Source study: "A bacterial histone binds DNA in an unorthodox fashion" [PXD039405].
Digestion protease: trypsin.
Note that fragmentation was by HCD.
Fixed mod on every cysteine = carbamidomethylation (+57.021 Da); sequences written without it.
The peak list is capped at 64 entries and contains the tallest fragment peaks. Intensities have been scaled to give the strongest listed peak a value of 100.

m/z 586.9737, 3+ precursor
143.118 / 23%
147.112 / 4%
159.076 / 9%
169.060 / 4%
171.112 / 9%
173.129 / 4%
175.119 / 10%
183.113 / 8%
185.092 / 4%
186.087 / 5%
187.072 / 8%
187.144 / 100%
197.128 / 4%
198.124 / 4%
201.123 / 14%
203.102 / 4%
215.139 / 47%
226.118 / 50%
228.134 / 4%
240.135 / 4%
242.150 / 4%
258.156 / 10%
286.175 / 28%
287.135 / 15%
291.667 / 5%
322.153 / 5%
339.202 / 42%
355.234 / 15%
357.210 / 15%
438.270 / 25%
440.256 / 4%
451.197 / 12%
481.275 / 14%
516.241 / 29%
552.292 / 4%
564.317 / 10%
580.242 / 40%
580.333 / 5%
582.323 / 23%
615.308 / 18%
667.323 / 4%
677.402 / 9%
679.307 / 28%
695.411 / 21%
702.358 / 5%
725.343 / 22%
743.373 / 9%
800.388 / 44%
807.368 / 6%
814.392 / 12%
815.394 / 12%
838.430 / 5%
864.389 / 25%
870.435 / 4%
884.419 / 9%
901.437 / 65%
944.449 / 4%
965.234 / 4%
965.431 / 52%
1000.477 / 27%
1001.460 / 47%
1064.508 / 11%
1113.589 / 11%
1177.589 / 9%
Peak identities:
175.12  y1 +R
322.15  y2 +M[Oxidation]
451.20  y3 +E
580.24  y4 +E
679.31  y5 +V
807.37  y6 +Q
864.39  y7 +G
965.43  y8 +T
1064.51  y9 +V
1177.59  y10 +L
215.14  b2 +TL
286.18  b3 +A
357.21  b4 +A
582.32  b6 +PQ
695.41  b7 +L
258.16  y2-CH4SO
516.24  y4-CH4SO
615.31  y5-CH4SO
743.37  y6-CH4SO
800.39  y7-CH4SO
901.44  y8-CH4SO
1113.59  y10-CH4SO
197.13  b2-H2O
339.20  b4-H2O
564.32  b6-H2O
677.40  b7-H2O
187.14  a2
159.08  TG internal
173.13  VT-CO internal
183.11  VT-H2O internal
186.09  GQ internal
198.12  PQ-CO internal
201.12  VT internal
226.12  PQ internal
228.13  QV internal
240.14  AAP internal
242.15  QL internal
287.14  TGQ internal
438.27  PQLV internal
Possible peptides: {"TLAAPQLVTGQVEEM[Oxidation]R": "99%"}
Mods: oxidation on M15
Theoretical neutral mass: 1757.8982 Da
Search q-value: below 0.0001
Taxon: Bdellovibrio bacteriovorus
Measured neutral mass: 1757.899 Da
Order taken from the database: T1-L2, P5-Q6